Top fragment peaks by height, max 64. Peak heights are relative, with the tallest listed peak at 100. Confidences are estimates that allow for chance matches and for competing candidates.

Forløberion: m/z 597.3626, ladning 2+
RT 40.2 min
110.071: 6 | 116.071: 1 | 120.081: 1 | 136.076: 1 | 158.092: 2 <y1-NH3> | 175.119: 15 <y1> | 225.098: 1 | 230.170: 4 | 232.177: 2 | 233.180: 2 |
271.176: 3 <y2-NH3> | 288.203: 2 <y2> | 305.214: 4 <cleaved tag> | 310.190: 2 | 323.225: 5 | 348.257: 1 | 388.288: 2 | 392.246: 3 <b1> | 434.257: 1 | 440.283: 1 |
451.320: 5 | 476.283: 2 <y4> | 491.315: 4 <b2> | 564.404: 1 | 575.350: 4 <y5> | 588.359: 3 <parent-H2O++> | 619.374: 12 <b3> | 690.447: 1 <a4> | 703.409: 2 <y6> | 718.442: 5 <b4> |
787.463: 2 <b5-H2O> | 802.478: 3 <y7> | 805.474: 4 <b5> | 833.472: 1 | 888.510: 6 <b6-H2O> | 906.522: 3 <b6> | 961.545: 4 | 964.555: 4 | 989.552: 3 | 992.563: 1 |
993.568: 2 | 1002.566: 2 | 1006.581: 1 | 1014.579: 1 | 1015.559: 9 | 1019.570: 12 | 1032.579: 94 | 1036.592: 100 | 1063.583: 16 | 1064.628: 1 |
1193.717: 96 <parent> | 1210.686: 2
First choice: (tmtpro)-SVQVSTLR (confidence 99%)
PTMs: a TMTpro tag on the N-terminus
Chemical formula: C45[13C]7H93N13[15N]2O16
Monoisotopic mass: 1192.7100 Da
Error: +0.5 ppm
Bonds covered: 7 of 7
From protein: Actin-related protein 2/3 complex subunit 1A (Arpc1a, Q99PD4)
Residues: 236-243
Protein's organism: Rattus norvegicus
Neutral mass: 1192.711 Da
Residues the ladder does not order: none

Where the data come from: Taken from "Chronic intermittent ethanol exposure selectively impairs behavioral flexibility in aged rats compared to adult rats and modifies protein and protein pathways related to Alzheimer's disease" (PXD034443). Organism: Rattus norvegicus. Sample conditions: material: hippocampus; time: aged (70 weeks old at start); tmt mix: ethanol gavage and water gavage rats; fraction: 4. The proteins were cleaved with trypsin. The mass spectrometer used for acquisition was Q Exactive HF.